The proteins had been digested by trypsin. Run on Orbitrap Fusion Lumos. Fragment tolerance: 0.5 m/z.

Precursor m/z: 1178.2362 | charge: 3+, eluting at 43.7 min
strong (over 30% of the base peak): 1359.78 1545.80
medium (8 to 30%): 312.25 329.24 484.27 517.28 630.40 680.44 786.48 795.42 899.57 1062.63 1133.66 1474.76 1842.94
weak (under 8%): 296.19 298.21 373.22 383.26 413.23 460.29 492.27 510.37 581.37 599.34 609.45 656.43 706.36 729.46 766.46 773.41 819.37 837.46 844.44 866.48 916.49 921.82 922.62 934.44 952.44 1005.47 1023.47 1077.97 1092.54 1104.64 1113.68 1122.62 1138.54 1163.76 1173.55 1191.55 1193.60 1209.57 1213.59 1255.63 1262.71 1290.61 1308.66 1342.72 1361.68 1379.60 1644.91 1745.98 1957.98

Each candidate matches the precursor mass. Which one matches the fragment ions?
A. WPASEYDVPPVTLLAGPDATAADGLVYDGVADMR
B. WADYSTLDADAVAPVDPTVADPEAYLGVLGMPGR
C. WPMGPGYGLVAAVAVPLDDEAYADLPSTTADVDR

Select B (WADYSTLDADAVAPVDPTVADPEAYLGVLGMPGR). For the b and y ions, the match counts are 5 for A, 30 for B and 1 for C.

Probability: 98%
Peak assignments: y3-NH3 or b5^2 (312.25), y3 (329.24), b3 (373.22), y4 (460.29), y5 (517.28), y6 (630.40), y13^2 (680.44), b6-H2O (706.36), y7 (729.46), y15^2 (773.41), y8 (786.48), b7-H2O (819.37), b7 (837.46), y9 (899.57), b8-H2O (934.44), b8 (952.44), b9-H2O (1005.47), b9 (1023.47), y10 (1062.63), y11 (1133.66), b10 (1138.54), b11 (1209.57), y25^2 (1255.63), y12 (1262.71), b12-H2O (1290.61), b12 (1308.66), y13-NH3 (1342.72), y13 (1359.78), b13-H2O (1361.68), b13 (1379.60), y14 (1474.76), y15 (1545.80), y16 (1644.91), y17 (1745.98), y18 (1842.94), y19 (1957.98)